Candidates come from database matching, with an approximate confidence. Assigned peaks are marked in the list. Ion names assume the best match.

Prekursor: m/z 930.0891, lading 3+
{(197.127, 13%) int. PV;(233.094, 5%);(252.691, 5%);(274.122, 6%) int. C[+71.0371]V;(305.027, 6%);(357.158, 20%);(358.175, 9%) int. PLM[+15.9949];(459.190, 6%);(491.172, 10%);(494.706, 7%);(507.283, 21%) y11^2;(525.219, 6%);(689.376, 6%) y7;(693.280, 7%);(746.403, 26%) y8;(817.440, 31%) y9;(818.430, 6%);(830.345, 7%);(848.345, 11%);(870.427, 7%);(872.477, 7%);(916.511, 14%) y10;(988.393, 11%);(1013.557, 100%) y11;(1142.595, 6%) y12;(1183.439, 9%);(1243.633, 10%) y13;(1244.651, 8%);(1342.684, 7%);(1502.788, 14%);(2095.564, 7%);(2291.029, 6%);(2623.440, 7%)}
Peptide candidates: {"M[+15.9949]TEEPLM[+15.9949]C[+71.0371]AYC[+71.0371]VTEPVAGSDVAGIK": "90%"}
Modifications: oxidation on M1, oxidation on M7, propionamide on C8 and propionamide on C11 | Elemental formula: C117H190N28O42S4 | Error: -0.7 ppm | Share of listed intensity explained: 58% | Bond coverage: 7 of 24 | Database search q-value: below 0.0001 | Organism: Bos taurus | Neutral mass: 2787.245 Da

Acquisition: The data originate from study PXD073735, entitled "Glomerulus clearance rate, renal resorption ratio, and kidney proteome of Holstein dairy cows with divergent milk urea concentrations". The sample material stems from Bos taurus. Sample details: strain: German Holstein; material: kidney cortex and medulla; medium: total mixed ration, 15% crude protein. The peptides come from proteins digested with trypsin. MS instrument: Q Exactive HF.